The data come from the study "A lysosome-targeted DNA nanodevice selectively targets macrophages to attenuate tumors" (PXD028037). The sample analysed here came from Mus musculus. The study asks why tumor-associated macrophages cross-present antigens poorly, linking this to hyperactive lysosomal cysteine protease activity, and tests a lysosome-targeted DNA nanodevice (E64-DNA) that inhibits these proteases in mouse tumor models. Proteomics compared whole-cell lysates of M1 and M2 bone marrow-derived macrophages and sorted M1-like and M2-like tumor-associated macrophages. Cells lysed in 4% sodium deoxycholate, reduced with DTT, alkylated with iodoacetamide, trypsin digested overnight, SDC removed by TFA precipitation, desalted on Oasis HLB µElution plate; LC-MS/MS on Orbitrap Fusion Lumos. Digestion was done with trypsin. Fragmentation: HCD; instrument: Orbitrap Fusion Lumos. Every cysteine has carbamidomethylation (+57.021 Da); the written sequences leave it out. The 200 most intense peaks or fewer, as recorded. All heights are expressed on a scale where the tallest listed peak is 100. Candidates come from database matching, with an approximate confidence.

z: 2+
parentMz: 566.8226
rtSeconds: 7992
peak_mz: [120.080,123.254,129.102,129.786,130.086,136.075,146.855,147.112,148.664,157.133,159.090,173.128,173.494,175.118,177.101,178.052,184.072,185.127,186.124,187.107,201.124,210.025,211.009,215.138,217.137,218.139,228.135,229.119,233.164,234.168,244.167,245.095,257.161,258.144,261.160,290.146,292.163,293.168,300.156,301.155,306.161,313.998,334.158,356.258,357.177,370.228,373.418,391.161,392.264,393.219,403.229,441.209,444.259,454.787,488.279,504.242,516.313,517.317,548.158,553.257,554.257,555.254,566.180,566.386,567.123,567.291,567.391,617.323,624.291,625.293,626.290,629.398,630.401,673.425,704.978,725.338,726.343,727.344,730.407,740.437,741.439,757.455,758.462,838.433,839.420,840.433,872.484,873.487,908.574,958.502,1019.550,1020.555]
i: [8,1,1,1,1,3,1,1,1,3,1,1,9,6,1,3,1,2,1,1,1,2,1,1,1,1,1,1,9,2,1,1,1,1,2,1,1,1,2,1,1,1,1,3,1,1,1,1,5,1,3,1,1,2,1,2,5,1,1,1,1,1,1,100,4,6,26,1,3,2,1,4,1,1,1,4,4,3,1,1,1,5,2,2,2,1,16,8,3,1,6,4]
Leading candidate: IFDQLLLDR, almost certain
Chemical formula: C52H85N13O15; Mass error: +1.6 ppm; Bond coverage: 8 of 8; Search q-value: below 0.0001; Protein's organism: Mus musculus
Ions assigned: 175.118 -> y1 | 290.146 -> y2 | 403.229 -> y3 | 516.313 -> y4 | 629.398 -> y5 | 757.455 -> y6 | 872.484 -> y7 | 1019.550 -> y8 | 261.160 -> b2 | 504.242 -> b4 | 617.323 -> b5 | 730.407 -> b6 | 740.437 -> y6-17 | 370.228 -> y6-18^2 | 233.164 -> a2 | 201.124 -> int(LD-28) | 229.119 -> int(LD) | 357.177 -> int(DQL) | 391.161 -> int(FDQ) | 120.080 -> imm(F) | 234.168 -> a2 13C | 517.317 -> y4 13C | 630.401 -> y5 13C | 741.439 -> y6-17 13C | 758.462 -> y6 13C | 873.487 -> y7 13C | 1020.555 -> y8 13C
Probable co-eluting peptide: ALDVGSGSGILTACFAR (3+, m/z 565.62): 185.127 -> b2 | 300.156 -> b3 | 553.257 -> y4 | 624.291 -> y5 | 725.338 -> y6